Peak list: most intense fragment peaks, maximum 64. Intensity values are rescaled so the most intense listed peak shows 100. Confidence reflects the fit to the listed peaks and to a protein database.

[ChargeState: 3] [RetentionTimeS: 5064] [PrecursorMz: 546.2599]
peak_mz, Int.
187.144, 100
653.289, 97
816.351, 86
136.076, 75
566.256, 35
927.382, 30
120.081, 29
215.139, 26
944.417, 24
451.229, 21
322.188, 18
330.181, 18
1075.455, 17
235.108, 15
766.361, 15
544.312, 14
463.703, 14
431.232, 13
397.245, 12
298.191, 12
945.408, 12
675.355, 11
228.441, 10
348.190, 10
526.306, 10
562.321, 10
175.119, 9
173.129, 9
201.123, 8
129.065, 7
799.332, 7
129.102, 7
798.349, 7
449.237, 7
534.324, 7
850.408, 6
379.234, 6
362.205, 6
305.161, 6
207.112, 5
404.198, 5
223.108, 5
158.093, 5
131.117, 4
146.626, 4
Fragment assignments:
120.08  imm F
136.08  imm Y
158.09  y1-17
173.13  int. SL-28
175.12  y1
187.14  a2
201.12  int. SL
207.11  int. FS-28
215.14  b2
235.11  int. FS
305.16  y2-17
322.19  y2
330.18  int. LFS-18
348.19  int. LFS
362.21  b3
431.23  b4-18
449.24  b4
451.23  y3
463.70  y7-18^2
534.32  a5
544.31  b5-18
562.32  b5
566.26  y4
653.29  y5
675.36  b6-18
798.35  y6-18
799.33  y6-17
816.35  y6
927.38  y7-17
944.42  y7
1075.46  y8
Best hit: TLFSLMQYSDEFR
Probability correct: 99%
Mods: none
Molecular formula: C74H109N17O23S
Bonds covered: 11 of 12
Neutral mass: 1635.758 Da
Order not shown by the fragments: T1-L2

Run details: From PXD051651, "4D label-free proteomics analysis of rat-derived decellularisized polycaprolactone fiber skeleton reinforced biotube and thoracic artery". The sample was sourced from Rattus norvegicus. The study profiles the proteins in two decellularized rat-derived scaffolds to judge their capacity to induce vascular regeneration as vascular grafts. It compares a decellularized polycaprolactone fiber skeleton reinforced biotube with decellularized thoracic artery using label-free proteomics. Sample conditions: material: decellularized polycaprolactone fiber reinforced biotube. Enzyme: trypsin. The measurements used Orbitrap Fusion as the mass spectrometer and HCD for fragmentation.